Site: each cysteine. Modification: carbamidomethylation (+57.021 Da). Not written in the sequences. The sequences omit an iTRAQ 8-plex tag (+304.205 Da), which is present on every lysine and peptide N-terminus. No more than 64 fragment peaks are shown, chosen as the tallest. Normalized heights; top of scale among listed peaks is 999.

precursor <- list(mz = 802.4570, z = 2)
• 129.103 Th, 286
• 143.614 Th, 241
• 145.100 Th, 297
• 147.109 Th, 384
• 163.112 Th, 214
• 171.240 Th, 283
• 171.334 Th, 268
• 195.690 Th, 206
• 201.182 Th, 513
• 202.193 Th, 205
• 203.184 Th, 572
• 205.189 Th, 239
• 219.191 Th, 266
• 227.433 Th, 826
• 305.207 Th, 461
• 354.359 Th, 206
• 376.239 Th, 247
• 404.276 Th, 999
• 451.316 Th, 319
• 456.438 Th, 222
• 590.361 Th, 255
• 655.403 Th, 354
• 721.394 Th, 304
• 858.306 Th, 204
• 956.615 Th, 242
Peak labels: 451.316 y1; 655.403 y3; 404.276 b1; 590.361 b2; 721.394 b3
Putative peptide: VWMIDFGK
Estimated confidence: 0.95
Modified residues: only the fixed ones
Formula: C62[13C]14H118N16[15N]2O17S
Matched intensity: 26%
Bond coverage: 5 of 7
Measured neutral mass: 1602.899 Da

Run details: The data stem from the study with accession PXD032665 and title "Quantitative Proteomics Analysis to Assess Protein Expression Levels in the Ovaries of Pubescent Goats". The biological source of the sample is Capra hircus. The sample: strain: Anhui white goat; material: ovary; itraq mix: prepubertal and pubertal ovaries. Digested with trypsin. The measurements were made on Q Exactive HF.